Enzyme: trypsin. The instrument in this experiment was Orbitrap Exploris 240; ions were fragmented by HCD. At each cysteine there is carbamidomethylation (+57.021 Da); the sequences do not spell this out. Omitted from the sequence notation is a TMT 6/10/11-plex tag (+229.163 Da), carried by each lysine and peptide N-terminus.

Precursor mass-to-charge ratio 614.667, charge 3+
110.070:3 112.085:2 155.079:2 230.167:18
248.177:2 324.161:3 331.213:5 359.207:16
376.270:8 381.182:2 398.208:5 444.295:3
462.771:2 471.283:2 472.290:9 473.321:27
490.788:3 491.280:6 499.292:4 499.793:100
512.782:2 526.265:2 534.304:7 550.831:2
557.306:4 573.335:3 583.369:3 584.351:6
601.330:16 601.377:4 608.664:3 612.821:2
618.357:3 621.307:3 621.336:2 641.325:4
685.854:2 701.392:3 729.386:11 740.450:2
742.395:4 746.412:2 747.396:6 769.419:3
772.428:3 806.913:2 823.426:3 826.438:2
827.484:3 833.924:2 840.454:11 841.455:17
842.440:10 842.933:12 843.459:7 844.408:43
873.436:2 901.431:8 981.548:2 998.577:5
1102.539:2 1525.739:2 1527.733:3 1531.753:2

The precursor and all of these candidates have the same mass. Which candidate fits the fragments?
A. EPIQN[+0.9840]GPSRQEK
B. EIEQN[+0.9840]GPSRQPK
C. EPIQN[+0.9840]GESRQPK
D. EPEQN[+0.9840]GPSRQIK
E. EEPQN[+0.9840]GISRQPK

It's B: EIEQN[+0.9840]GPSRQPK. The number of matched b and y ions is 3 for A, 15 for B, 5 for C, 3 for D and 5 for E.

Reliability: 0.99
Fragment annotation: 376.27 y1, 473.32 y2, 601.38 y3, 471.28 y6 2+, 998.58 y7, 499.79 y7 2+, 557.31 y8 2+, 621.34 y9 2+, 685.85 y10 2+, 742.40 y11 2+, 359.21 b1, 472.29 b2, 601.33 b3, 729.39 b4, 844.41 b5, 901.43 b6, 621.31 b9 2+, 583.37 y3-H2O, 584.35 y3-NH3, 740.45 y4-NH3, 827.48 y5-NH3, 462.77 y6-NH3 2+, 981.55 y7-NH3, 490.79 y7-H2O 2+, 491.28 y7-NH3 2+, 612.82 y9-NH3 2+, 331.21 a1, 444.30 a2, 573.34 a3, 701.39 a4, 873.44 a6, 608.66 precursor-H2O 3+, 155.08 int GP, 398.21 int GPSR, 112.09 imm R-NH3, 230.17 tag ion